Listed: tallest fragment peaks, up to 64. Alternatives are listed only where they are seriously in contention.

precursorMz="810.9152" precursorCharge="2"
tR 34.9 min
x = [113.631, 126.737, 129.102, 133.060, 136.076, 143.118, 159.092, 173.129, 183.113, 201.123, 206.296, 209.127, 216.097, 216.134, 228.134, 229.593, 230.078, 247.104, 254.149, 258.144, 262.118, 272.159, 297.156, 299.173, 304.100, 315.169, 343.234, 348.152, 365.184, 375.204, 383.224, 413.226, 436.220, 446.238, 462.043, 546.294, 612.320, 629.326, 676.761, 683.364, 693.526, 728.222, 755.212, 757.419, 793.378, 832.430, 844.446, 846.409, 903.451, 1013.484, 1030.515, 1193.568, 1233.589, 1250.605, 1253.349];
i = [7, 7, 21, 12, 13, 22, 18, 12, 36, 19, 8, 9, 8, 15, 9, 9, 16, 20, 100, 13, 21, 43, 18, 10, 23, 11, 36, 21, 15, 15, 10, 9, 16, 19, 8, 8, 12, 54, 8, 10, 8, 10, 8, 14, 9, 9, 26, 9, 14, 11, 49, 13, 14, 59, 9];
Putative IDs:
* LSAVGYGESKPIATNN, almost certain, 99%
Mods: none
Elemental formula: C70H113N19O25
Mass error: +0.2 ppm
Matched intensity: 58%
Cleavages seen: 11 of 15
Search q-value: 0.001
Measured neutral mass: 1619.816 Da
Residues the ladder does not order: L1-S2, G7-E8, P11-A13
Labelled peaks:
133.060	y1
247.104	y2
348.152	y3
629.326	y6
757.419	y7
844.446	y8
1030.515	y10
1193.568	y11
1250.605	y12
201.123	b2
272.159	b3
230.078	y2-NH3
1013.484	y10-NH3
1233.589	y12-NH3
183.113	b2-H2O
254.149	b3-H2O
846.409	b9-H2O
173.129	a2
216.097	TN internal
216.134	SK internal
228.134	AVG internal
258.144	SAV internal
136.076	imm Y

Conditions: In terms of species, the sample is from Maribacter sp. MAR_2009_72. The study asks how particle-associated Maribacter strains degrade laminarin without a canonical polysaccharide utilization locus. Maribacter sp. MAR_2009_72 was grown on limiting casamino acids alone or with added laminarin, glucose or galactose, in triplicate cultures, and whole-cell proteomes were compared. The peptides result from digestion with trypsin. MS2 spectra: HCD, acquired on Q Exactive HF.